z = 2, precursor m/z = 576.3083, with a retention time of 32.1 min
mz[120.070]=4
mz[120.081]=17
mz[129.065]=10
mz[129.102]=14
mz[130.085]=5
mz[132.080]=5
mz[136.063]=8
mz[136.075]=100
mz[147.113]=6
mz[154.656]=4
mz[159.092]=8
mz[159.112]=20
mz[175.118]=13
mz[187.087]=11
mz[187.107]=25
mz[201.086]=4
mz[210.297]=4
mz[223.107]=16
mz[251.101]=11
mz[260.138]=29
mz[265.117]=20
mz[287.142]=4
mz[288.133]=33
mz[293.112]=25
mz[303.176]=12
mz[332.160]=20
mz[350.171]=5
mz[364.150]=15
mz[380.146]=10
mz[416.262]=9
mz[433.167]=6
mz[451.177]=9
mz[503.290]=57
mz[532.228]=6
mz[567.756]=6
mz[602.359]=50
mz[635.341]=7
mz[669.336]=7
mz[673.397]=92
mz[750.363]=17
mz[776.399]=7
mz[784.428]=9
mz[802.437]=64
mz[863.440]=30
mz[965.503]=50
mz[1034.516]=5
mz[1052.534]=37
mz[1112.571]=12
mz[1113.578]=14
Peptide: VSYEAVSLGAR
Assignment confidence: 99%
Close rivals: none
Mods: none | Chemical formula: C50H82N14O17 | Cleavages seen: 9 of 10 | From protein: Nicalin (nra-2, A5JYX8) | Location: 63-73 | Taxon: Caenorhabditis elegans | Precursor neutral mass: 1150.602 Da
What each peak is:
129.065  GA internal
136.075  imm(Y)
159.112  a2
175.118  y1
187.107  b2
201.086  EA internal
223.107  SY-CO internal
251.101  SY internal
265.117  YE-CO internal
293.112  YE internal
303.176  y3
332.160  b3-H2O
350.171  b3
364.150  YEA internal
380.146  SYE internal
416.262  y4
451.177  SYEA internal
503.290  y5
602.359  y6
673.397  y7
784.428  y8-H2O
802.437  y8
965.503  y9
1034.516  y10-H2O
1052.534  y10

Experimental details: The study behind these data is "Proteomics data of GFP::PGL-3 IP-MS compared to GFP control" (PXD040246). The sample was prepared from Caenorhabditis elegans. Sample conditions: material: embryos; treatment: heat stress (26 °C); extract: GFP-Trap immunoprecipitation. The enzyme used for digestion was trypsin. The instrument was Orbitrap Exploris 480, and the fragmentation method was HCD.